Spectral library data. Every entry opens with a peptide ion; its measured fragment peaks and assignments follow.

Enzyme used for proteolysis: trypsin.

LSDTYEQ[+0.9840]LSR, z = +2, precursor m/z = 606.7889
84.09 22
86.10 62
120.09 60
136.09 33
173.13 40 a2
175.13 34
183.13 25
202.10 27
210.12 29
215.15 25
231.11 27
237.13 55
265.11 23
274.21 22
286.13 22
293.13 38
295.13 30
298.15 22
303.16 22
304.12 22
375.24 50 y3
397.18 22
399.20 23 b4-H2O
486.29 16
504.29 39 y4
554.26 17
615.33 22 y5-H2O
617.32 18
619.31 34
633.33 100 y5
717.36 18
751.36 16
791.40 27
796.37 55
799.40 18
815.41 29
816.48 12
817.45 22
897.40 23
897.44 29 y7
897.49 29
898.43 11
901.49 16
996.46 11
1004.49 19
1012.41 12
1012.48 29 y8
1013.50 11
1079.45 11
1082.50 16
1099.48 58
Assignment confidence: confident, 99%